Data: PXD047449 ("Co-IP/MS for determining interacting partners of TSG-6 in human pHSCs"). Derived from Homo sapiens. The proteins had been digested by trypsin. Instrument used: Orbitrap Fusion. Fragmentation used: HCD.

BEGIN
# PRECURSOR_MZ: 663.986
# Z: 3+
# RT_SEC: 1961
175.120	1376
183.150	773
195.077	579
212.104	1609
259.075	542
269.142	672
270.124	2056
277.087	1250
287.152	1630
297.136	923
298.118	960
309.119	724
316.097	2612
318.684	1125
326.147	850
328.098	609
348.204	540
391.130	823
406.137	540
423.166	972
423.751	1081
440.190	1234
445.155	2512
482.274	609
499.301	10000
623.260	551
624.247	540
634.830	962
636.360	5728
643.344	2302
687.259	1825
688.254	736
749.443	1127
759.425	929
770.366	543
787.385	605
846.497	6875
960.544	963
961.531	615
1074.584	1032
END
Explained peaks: y1 +R = 175.120; y4 +PNL = 499.301; y5 +H = 636.360; y5^2 = 318.684; y6 +I = 749.443; y7 +P = 846.497; y7^2 = 423.751; y8 +N = 960.544; y9 +N = 1074.584; y11^2 +PN = 643.344; y4-17 = 482.274; y11-17^2 = 634.830; b2-18 = 297.136; b2-17 = 298.118; b3-17 = 445.155; b5-18 = 687.259; a2 = 287.152; internal-NP = 212.104; internal-M(+15.99)E-18 = 259.075; internal-M(+15.99)E = 277.087; internal-NPN = 326.147; internal-PIH = 348.204; internal-M(+15.99)EN = 391.130; internal-NPNN = 440.190
Best match: QWM(+15.99)ENPNNNPIHPNLR [firm, 99%]
Mods: oxidation on M3 | Matched intensity: 77% | Bonds covered: 8 of 15 | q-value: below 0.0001 | Taxon: Homo sapiens | Measured neutral mass: 1988.936 Da | Order not fixed by the main ion series: Q1-N5, P6-N7, P13-L15